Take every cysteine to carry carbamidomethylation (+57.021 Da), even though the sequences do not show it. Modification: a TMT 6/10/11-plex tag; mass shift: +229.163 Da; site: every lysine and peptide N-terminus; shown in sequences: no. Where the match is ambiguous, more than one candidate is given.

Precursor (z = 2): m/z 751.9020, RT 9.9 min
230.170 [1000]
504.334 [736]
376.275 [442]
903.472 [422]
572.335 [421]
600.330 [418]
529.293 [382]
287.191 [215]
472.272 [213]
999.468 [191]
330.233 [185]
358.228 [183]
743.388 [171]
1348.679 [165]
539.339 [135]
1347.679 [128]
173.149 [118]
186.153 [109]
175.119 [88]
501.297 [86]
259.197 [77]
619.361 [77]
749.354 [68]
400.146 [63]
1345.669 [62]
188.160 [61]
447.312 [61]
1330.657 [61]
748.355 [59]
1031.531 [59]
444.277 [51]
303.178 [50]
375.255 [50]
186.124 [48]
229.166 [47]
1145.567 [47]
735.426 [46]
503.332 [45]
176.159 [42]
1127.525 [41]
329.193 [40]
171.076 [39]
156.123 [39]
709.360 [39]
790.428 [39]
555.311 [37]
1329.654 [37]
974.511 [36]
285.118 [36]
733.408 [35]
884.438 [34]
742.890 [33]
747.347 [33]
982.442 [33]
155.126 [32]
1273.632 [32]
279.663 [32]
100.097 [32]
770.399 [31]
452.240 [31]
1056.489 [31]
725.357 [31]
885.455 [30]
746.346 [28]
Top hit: GANGAP[+15.9949]GNDGAK (prob. 0.90)
Mods: oxidation on P6; Formula: C56[13C]8H105N17[15N]2O22; Calculated monoisotopic mass: 1501.7891 Da; Share of listed intensity explained: 77%; Backbone bonds with an ion: 11 of 11; Neutral mass: 1501.789 Da
Peaks accounted for: y1 376.275; y2 447.312; y3 504.334; y4 619.361; y5 733.408; y6 790.428; y7 903.472; y7^2 452.240; y8 974.511; y9 1031.531; y10 1145.567; b1 287.191; b2 358.228; b3 472.272; b4 529.293; b5 600.330; b7 770.399; b8 884.438; b9 999.468; b10 1056.489; b11 1127.525; y7-H2O 885.455; b9-NH3 982.442; a1 259.197; a2 330.233; a3 444.277; a4 501.297; a5 572.335; prec-H2O^2 742.890; prec-NH3^2 743.388; int. P[+15.9949]G 171.076; int. P[+15.9949]GN 285.118; int. P[+15.9949]GND 400.146; tag ion 230.170

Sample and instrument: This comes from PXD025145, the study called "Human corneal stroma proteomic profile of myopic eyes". The origin of the sample is Homo sapiens. Digestion enzyme: trypsin. The peptide ions were fragmented by HCD; the mass spectrometer was Q Exactive.